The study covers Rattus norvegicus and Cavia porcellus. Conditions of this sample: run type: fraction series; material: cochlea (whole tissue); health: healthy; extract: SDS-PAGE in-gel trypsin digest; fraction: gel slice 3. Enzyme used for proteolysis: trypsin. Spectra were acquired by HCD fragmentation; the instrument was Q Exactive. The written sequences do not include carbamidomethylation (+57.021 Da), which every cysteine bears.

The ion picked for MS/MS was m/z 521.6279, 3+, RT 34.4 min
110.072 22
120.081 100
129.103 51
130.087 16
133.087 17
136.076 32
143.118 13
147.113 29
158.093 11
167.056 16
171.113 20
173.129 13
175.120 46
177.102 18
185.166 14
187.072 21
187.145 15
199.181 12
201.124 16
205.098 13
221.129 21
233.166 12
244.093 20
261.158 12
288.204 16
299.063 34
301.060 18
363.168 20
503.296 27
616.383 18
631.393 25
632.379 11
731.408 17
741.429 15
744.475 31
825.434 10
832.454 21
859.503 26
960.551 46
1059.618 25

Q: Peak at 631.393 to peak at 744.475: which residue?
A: Subtraction gives 113.082, which matches the residue mass of leucine or isoleucine (L/I) (113.084).

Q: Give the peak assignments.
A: 147.113 y1 +K; 631.393 y5; 744.475 y6 +L; 859.503 y7 +D; 960.551 y8 +T; 1059.618 y9 +V; 171.113 b2 +IG; 129.103 y1-H2O; 130.087 y1-NH3; 143.118 a2; 244.093 internal GEG; 120.081 F immonium

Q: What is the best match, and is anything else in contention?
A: IGEGFVTDLSQLRK
Certainty: 0.99

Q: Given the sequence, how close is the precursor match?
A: Computed m/z 521.6227, giving +9.9 ppm error.

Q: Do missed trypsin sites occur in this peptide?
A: Total missed: 1 (after R13).

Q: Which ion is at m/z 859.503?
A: m/z 859.503 is identified as y7, representing the last 7 residues (DLSQLRK), charge 1+.

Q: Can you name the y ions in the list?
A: y1, y5, y6, y7, y8 and y9.